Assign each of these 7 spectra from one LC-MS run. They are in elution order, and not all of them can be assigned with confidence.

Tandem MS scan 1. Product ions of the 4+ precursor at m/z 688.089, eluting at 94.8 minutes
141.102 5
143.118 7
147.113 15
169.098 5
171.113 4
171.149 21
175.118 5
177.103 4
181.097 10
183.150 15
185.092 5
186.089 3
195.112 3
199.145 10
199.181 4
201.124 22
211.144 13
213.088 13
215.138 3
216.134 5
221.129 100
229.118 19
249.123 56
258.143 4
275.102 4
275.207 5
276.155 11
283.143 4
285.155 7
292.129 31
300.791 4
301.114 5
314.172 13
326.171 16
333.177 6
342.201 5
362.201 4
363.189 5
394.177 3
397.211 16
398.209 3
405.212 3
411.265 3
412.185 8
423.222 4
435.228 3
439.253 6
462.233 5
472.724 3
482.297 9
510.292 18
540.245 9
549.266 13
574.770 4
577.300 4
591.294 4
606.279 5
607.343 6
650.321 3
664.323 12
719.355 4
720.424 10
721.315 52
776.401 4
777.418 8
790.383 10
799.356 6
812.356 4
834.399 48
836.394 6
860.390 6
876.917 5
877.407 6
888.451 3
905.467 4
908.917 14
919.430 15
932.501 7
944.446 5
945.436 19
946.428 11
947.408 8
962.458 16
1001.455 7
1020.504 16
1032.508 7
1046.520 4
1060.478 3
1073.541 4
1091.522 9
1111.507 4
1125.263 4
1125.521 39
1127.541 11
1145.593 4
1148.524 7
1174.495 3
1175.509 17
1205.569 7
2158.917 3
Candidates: {"APLDIPIPDPPPKDDEM(+15.99)ETEQEKK selected as M+1": 0.90}
Molecular formula: C119H190N28O44S
Residues the ladder does not order: A1-P2, L3-D4, P8-D9, P11-E22
Peak labels: y1 (147.113), y2 (275.207), y14 2+ (860.390), y15 2+ (908.917), y15 3+ (606.279), b2 (169.098), b4 (397.211), b5 (510.292), b6 (607.343), b7 (720.424), b9 (932.501), y4-NH3 2+ (258.143), y15-CH4SO 2+ (876.917), y19-NH3 2+ (1111.507), a2 (141.102), a5 (482.297)

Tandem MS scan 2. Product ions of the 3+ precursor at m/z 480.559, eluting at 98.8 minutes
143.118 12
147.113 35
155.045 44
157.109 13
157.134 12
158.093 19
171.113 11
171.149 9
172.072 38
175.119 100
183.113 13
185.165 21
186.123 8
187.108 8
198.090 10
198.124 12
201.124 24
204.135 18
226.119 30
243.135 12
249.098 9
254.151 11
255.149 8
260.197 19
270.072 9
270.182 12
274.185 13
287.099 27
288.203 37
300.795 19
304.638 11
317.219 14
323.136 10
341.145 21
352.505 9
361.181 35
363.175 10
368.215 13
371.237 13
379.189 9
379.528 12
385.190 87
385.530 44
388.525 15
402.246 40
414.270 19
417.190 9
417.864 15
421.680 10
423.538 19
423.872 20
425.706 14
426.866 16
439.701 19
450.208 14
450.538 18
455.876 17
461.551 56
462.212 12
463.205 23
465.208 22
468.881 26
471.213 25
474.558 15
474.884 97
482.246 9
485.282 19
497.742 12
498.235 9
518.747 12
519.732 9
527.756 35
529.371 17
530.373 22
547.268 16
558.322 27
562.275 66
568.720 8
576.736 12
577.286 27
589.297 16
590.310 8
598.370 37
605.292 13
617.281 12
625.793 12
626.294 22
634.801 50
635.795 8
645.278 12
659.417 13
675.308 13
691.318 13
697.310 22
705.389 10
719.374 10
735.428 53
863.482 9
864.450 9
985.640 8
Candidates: {"GNDVLVIEC(+57.02)NLR with a calcium ion in place of two protons (+37.947 Da) (unlocalised)": 0.90}
From protein: Carbamoyl-phosphate synthase [ammonia], mitochondrial (Cps1, P07756)
Peak labels: y1 (175.119), y2 (288.203), y3 (402.246), y4 (562.275), y6 2+ (421.680), y7 2+ (471.213), y8 2+ (527.756), y9 2+ (577.286), y10 2+ (634.801), y10 3+ (423.538), y11 3+ (461.551), b2 (172.072), b3 (287.099), y1-H2O (157.109), y1-NH3 (158.093), y7-H2O 2+ (462.212), y8-H2O 2+ (518.747), y10-H2O 2+ (625.793), y10-NH3 2+ (626.294), b2-NH3 (155.045), b3-NH3 (270.072), p-H2O 3+ (474.558), p-NH3 3+ (474.884), y10 3+ isotope (423.872)

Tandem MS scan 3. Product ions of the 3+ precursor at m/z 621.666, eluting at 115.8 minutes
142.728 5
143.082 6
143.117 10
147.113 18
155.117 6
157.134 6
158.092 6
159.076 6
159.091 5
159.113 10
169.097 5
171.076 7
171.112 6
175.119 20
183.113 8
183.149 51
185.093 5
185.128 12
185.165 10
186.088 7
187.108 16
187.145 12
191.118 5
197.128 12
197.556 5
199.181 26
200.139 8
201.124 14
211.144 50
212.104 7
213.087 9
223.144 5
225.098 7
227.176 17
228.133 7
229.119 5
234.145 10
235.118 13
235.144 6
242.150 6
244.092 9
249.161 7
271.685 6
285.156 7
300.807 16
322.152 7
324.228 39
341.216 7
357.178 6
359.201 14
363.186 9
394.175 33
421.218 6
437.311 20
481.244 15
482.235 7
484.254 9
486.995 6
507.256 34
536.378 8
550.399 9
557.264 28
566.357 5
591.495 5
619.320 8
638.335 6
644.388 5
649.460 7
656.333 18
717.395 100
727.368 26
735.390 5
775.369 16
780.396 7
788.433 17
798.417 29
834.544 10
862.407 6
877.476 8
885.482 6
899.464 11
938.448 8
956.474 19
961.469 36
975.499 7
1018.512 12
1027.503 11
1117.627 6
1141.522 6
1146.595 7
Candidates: {"VSPHSPLQDLAPIIC(+57.02)SK selected as M+1": 0.99}
Molecular formula: C82H136N22O25S
Residues the ladder does not order: V1-S2, P3-H4, S5-D9, P12-I13
Peak labels: y1 (147.113), y2 (234.145), y3 (394.175), y4 (507.256), y6 (717.395), y6 2+ (359.201), y7 (788.433), b2 (187.108), b4 (421.218), b9 (961.469), b9 2+ (481.244), b2-H2O (169.097), a2 (159.113), internal SPH (322.152), internal PII (324.228), internal LQD (357.178), internal PIIC(+57.02) (484.254)

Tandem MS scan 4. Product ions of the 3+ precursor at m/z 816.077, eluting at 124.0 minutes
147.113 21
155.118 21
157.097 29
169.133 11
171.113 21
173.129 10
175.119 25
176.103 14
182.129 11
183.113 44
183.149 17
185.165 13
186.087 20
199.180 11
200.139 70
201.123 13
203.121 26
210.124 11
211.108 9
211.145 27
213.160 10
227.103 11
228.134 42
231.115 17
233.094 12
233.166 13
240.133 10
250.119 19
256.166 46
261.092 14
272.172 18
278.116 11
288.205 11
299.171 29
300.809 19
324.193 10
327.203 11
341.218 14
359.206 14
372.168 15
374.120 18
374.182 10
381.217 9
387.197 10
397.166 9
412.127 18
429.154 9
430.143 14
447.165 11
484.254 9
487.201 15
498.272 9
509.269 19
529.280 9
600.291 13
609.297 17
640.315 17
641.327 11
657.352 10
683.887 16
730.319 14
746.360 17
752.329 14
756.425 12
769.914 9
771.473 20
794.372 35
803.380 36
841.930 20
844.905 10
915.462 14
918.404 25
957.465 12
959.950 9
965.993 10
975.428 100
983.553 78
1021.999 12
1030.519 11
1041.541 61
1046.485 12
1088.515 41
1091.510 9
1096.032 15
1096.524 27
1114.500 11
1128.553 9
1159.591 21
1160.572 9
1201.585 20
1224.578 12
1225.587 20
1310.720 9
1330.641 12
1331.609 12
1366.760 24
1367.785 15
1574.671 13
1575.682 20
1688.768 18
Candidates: {"GVVMETFGSGN(+0.98)GPTKPDLIQELR": 0.50, "GVVMETFGSGN(+0.98)GPTKPDLLQELR": 0.50}
Peak labels under the best match: y1 (175.119), y2 (288.205), y6 (771.473), y8 (983.553), y12 (1366.760), y12 2+ (683.887), y14 2+ (769.914), y16 2+ (841.930), y17 2+ (915.462), y18 2+ (965.993), y19 2+ (1030.519), y20 2+ (1096.032), b2 (157.097), b3 (256.166), y19-NH3 2+ (1021.999), b7-H2O (746.360), b8-H2O (803.380), internal PTK (327.203), y20 2+ isotope (1096.524)

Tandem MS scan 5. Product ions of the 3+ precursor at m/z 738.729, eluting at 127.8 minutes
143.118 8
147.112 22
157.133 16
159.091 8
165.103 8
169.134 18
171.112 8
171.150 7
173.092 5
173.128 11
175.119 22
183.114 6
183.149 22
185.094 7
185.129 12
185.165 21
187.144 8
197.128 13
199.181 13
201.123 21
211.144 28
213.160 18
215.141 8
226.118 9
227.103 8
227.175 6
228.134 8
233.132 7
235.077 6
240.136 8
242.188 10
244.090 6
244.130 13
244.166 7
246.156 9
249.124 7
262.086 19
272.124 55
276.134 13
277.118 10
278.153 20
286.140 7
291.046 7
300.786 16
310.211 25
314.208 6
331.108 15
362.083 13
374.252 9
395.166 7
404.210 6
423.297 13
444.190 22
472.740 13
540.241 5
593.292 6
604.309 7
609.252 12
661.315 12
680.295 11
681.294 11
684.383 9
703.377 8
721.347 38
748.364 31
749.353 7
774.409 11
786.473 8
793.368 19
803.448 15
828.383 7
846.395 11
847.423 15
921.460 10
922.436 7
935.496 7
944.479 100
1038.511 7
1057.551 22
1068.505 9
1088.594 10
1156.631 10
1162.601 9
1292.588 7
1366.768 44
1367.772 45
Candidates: {"DGVINM(+15.99)SIPIVLPVSGDDKAR selected as M+2": 0.99}
Molecular formula: C95H162N26O32S
Residues the ladder does not order: D1-V3, I4-I8, P9-I10
Peak labels: y1 (175.119), y2 (246.156), y3 (374.252), y5 (604.309), y6 (661.315), y7 (748.364), y8 (847.423), y9 (944.479), y9 2+ (472.740), y10 (1057.551), y11 (1156.631), y13 (1366.768), b3 (272.124), b8 (846.395), b8-H2O (828.383), b10-H2O (1038.511), a3 (244.130), internal PIV (310.211), internal IPIV (423.297), y13 isotope (1367.772)

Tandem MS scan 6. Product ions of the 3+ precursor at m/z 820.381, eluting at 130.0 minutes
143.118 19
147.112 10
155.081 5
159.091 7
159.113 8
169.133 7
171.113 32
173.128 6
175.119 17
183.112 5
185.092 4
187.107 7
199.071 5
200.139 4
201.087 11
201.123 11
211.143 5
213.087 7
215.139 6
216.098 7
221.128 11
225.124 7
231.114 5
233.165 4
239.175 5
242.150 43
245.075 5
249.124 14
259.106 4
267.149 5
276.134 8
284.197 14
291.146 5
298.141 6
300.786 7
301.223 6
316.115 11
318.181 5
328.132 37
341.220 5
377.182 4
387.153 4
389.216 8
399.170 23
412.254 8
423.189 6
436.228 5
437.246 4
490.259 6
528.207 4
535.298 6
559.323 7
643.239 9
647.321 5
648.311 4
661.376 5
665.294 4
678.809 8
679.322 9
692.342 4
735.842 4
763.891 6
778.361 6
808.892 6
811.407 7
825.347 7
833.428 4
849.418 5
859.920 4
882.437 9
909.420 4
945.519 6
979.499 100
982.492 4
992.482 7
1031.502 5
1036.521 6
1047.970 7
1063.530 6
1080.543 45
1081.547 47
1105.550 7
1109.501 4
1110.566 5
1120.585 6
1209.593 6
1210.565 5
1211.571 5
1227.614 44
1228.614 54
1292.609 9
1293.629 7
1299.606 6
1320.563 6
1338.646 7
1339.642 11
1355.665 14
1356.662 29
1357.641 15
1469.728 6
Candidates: {"C(+39.99)LAAEDVTFIGPDTHAIQAM(+15.99)GDK": 0.40, "none of these": 0.60}
Peak labels: y1 (147.112), y6 (665.294), y7 (778.361), y8 (849.418), y12 (1299.606), y13 2+ (678.809), y14 (1469.728), y15 2+ (808.892), b3 (328.132), b4 (399.170), b5 (528.207), b6 (643.239), b8-H2O (825.347)

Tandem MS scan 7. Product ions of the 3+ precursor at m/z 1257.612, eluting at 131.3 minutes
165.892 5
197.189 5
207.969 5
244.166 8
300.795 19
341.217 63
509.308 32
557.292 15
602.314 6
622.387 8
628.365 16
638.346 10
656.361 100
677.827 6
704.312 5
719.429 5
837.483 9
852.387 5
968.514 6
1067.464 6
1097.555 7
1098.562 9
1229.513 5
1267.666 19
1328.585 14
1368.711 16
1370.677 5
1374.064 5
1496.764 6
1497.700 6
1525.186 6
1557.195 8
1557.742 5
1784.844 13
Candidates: {"KAEEVVPPAM(+15.99)YQFSQYVC(+57.02)QQTGLEMSQLPAPPK selected as M+3": 0.80, "none of these": 0.20}
Peak labels: y2 (244.166), y3 (341.217), y5 (509.308), y6 (622.387), y8 (837.483), y9 (968.514), y10 (1097.555), y12 (1267.666), y13 (1368.711), y14 (1496.764), y16 (1784.844), b5 (557.292), b6 (656.361), b6-H2O (638.346), a6 (628.365), y10 isotope (1098.562)

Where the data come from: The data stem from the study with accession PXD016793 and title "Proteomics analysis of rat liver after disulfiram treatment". The sample analysed here came from Rattus norvegicus. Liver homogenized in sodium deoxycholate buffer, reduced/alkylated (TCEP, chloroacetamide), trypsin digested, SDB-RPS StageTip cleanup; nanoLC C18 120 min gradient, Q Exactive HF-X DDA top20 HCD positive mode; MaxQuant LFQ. Recorded for this sample: strain: Sprague-Dawley; material: liver; treatment: none (standard diet alone); dose: 0 mg/kg body weight; medium: standard diet; time: 12 weeks. Peptides were generated by digestion with trypsin. Fragmentation technique: HCD.